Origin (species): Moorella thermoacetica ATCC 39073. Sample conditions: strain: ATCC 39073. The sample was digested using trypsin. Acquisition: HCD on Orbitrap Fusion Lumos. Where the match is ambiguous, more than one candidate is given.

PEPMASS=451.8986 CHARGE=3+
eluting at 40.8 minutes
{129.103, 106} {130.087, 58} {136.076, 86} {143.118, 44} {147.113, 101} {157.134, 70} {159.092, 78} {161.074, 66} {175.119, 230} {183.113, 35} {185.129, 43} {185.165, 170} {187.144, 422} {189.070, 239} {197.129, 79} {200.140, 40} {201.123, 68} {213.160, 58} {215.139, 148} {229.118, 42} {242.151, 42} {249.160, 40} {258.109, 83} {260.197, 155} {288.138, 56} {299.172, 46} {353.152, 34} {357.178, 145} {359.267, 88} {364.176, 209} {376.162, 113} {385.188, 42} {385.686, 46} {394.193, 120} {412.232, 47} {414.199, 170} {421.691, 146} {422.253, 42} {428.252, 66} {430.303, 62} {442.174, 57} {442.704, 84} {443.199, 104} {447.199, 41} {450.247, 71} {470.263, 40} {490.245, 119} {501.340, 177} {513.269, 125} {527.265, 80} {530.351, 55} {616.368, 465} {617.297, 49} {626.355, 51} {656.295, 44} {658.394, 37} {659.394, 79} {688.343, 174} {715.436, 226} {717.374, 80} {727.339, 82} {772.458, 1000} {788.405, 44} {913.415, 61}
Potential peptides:
- LVVEWAEN[Deamidated]HQK | probable
Modified residues: deamidation on N8
Precursor mass error: +1.1 ppm
Share of listed intensity explained: 15%
Cleavages seen: 7 of 10
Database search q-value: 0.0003
Source protein: Transcriptional regulator (Moth_0618, Q2RKU1)
Protein positions: 69-79
Organism: Moorella thermoacetica
Order not fixed by the main ion series: L1-V2, V3-E4, H9-Q10
Peak labels:
129.10,y1-18
130.09,y1-17
147.11,y1
159.09,imm W
185.17,a2
213.16,b2
364.18,y6^2
412.23,y3
527.27,y4
656.30,y5
727.34,y6
913.42,y7